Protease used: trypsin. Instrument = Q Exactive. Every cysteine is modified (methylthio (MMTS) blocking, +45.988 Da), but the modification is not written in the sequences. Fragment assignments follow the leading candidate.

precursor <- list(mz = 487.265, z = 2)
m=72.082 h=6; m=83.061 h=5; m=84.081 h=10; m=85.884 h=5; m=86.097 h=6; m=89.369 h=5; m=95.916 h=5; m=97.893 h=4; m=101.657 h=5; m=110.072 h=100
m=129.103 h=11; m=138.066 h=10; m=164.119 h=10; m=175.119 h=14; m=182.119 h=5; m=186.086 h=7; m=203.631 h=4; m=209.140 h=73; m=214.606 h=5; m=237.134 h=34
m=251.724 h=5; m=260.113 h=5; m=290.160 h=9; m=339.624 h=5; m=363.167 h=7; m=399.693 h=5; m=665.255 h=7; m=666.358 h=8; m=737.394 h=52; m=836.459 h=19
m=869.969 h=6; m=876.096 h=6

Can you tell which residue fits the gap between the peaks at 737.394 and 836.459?
Here the gap is 99.065, a match for valine (V) with its residue mass of 99.068.

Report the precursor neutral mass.
The neutral mass is 972.515 Da, from (m/z − 1.00728) × 2.

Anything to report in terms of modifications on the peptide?
Negative.

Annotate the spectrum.
72.08 = immonium V; 86.10 = immonium L/I; 110.07 = immonium H; 175.12 = y1; 209.14 = a2; 237.13 = b2; 290.16 = b3-H2O; 363.17 = internal AQY; 666.36 = y5; 737.39 = y6; 836.46 = y7

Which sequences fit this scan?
{"HVAQYISR": 0.99}

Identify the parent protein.
alanine transaminase (LOC103513332, A0A3Q0J6M8), residues 150 to 157.

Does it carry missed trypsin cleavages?
Missed cleavages: none.

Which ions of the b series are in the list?
b2.